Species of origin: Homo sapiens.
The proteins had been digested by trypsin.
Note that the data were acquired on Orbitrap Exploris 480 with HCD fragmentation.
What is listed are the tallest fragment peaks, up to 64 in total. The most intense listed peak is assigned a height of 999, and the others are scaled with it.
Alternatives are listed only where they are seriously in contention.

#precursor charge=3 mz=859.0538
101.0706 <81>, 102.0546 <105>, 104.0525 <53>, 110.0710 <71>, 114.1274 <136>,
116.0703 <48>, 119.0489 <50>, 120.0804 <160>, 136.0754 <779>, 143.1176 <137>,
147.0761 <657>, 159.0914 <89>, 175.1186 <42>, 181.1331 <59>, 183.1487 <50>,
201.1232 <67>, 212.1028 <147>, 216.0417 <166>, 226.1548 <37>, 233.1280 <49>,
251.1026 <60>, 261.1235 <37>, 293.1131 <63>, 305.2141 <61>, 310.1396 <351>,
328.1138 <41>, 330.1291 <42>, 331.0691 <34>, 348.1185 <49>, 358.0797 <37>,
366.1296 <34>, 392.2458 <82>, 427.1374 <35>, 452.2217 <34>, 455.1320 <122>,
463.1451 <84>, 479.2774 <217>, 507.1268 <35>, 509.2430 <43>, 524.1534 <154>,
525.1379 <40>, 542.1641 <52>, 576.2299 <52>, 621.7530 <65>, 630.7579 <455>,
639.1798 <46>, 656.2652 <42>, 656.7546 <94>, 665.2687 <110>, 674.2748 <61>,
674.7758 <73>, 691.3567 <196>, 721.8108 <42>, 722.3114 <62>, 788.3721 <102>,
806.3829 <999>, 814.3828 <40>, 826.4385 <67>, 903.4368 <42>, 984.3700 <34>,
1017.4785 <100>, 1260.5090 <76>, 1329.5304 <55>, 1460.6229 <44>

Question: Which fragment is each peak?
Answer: [(147.0761, "y1"), (310.1396, "y2"), (392.2458, "b1"), (479.2774, "b2"), (691.3567, "b4"), (806.3829, "b5"), (903.4368, "b6"), (1017.4785, "b7"), (1260.5090, "b8"), (1460.6229, "b10"), (293.1131, "y2-NH3"), (788.3721, "b5-H2O"), (1329.5304, "b9-H2O"), (201.1232, "SL internal"), (212.1028, "PN internal"), (251.1026, "YS internal"), (328.1138, "PDD internal"), (330.1291, "VDD internal"), (331.0691, "Y[Phospho]S internal"), (348.1185, "DYS-H2O internal"), (358.0797, "NY[Phospho] internal"), (366.1296, "DYS internal"), (455.1320, "PNY[Phospho] internal"), (542.1641, "PNY[Phospho]S internal"), (101.0706, "imm(Q)"), (136.0754, "imm(Y)"), (216.0417, "imm(Y(ph))"), (305.2141, "tag ion")]

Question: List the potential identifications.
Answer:
- [TMTpro]-SSPDDPNY[Phospho]SLVDDYSLLYQ (very high)

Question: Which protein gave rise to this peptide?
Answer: Proline-serine-threonine phosphatase-interacting protein 2 (PSTPIP2, Q9H939), residues 316 to 334.

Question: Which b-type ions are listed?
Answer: b1, b2, b4, b5, b6, b7, b8 and b10.

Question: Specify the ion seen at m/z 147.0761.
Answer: The signal at m/z 147.0761 corresponds to y1, namely the last residue (Q), charge 1+.

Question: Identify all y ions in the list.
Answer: y1 and y2.